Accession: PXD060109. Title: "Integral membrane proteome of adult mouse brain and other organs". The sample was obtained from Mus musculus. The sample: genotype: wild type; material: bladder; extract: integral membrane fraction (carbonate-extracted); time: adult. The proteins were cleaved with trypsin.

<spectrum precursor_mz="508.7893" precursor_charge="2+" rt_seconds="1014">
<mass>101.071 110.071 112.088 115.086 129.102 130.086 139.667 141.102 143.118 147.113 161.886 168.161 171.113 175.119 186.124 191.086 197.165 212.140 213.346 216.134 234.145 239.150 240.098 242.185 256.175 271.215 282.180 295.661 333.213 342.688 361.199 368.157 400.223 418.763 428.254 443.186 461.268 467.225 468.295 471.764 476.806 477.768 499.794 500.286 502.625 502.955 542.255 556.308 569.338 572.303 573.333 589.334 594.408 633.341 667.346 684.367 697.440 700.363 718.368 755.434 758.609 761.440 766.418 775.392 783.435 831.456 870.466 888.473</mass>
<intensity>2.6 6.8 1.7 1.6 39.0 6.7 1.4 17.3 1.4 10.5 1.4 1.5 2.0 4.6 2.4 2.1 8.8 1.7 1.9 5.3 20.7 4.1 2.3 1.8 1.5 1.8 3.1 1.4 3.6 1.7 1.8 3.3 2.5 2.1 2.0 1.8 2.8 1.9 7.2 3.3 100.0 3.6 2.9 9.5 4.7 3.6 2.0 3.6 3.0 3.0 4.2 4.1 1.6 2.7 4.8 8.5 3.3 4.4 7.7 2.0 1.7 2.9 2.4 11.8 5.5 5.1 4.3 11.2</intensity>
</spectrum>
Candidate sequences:
#1 [+57.0215]-KIEQQVSK, weak
#2 K[+57.0215]IEQQVSK, very weak
#3 KIE[+57.0215]QQVSK, very weak
Organism: Mus musculus
Matched peaks (first sequence): {"101.071": "imm. Q", "129.102": "y1-18", "130.086": "y1-17", "147.113": "y1", "186.124": "b1", "216.134": "y2-18", "234.145": "y2", "271.215": "a2", "282.180": "b2-17", "333.213": "y3", "342.688": "b5^2", "428.254": "b3", "461.268": "y4", "556.308": "b4", "572.303": "y5-17", "589.334": "y5", "667.346": "b5-17", "684.367": "b5", "700.363": "y6-18", "718.368": "y6", "766.418": "b6-17", "783.435": "b6", "831.456": "y7", "870.466": "b7"}